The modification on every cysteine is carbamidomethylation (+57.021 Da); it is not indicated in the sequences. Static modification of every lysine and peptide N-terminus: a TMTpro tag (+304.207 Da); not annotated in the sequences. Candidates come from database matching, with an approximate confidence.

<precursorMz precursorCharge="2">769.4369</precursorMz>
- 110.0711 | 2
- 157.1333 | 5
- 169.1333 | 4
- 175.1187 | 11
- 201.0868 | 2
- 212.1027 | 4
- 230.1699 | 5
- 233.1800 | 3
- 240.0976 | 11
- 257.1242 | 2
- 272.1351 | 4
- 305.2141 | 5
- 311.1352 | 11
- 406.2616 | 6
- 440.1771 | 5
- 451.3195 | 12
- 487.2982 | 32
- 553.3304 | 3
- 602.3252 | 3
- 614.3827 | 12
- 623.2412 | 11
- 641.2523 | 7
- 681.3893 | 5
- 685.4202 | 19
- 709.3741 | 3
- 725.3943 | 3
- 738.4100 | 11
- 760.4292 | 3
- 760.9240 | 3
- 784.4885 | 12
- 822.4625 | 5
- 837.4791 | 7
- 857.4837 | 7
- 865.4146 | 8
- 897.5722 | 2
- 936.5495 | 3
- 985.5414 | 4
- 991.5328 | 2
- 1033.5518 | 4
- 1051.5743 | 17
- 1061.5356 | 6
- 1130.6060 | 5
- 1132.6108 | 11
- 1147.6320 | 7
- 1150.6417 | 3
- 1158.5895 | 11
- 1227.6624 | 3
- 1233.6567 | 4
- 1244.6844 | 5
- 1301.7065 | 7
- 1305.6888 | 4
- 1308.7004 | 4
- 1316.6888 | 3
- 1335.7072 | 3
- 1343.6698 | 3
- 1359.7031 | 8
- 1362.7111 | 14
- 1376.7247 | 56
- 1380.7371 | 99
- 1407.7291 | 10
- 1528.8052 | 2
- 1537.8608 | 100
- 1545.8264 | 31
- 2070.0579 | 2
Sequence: TFQGVVDVVNR 99%
Modified residues: only the fixed ones
Elemental formula: C62[13C]7H113N17[15N]2O20
Theoretical neutral mass: 1536.8585 Da
Explained intensity: 35%
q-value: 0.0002
From protein: Ribosome-releasing factor 2, mitochondrial (Gfm2, Q5BJP6)
Position in protein: 231-241
Order not shown by the fragments: V9-N10
Peak assignments: 1537.8608 (precursor); 487.2982 (y4); 1051.5743 (b7); 1132.6108 (y10); 175.1187 (y1); 738.4100 (b4); 857.4837 (y8); 837.4791 (b5); 406.2616 (b1); 305.2141 (tag ion); 681.3893 (b3); 272.1351 (y2-17); 985.5414 (y9); 760.9240 (precursor-17^2+); 553.3304 (b2); 602.3252 (y5); 760.4292 (precursor-18^2+); 1150.6417 (b8); 936.5495 (b6)

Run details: Sample origin: Rattus norvegicus. Sample details: material: hippocampus; time: aged (70 weeks old at start); tmt mix: ethanol gavage and water gavage rats; fraction: 17. Digested with trypsin. Mass spectrometer used: Q Exactive HF.